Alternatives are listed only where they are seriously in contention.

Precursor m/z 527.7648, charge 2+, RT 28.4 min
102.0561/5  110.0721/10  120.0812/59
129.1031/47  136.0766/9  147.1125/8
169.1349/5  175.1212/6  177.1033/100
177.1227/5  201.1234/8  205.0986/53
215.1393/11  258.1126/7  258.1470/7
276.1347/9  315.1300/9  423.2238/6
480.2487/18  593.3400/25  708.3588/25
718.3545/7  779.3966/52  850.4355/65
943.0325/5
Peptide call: GFAADIGFEK
P(correct): 0.99
Modified residues: none; Calculated monoisotopic mass: 1053.5131 Da; Precursor mass error: +1.8 ppm; Explained intensity: 85%; Cleavages seen: 7 of 9; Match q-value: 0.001; Termini: one end was not made by the enzyme
Ion assignments:
Imm-E 102.0561
Imm-F 120.0812
y_1-H2O 129.1031
y_1 147.1125
a_2 177.1033
b_2 205.0986
y_2-H2O 258.1470
b_3 276.1347
y_3 423.2238
y_4 480.2487
y_5 593.3400
y_6 708.3588
y_7 779.3966
y_8 850.4355

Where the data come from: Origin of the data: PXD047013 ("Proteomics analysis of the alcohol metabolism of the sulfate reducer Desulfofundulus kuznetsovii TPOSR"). The material is from Desulfofundulus sp. TPOSR. The sample: strain: TPOSR (DSM 110707); genome: GCF_011393055.1; material: cells; time: mid-exponential phase. Proteins were proteolysed with trypsin. MS/MS on Orbitrap Exploris 480, fragmentation by HCD.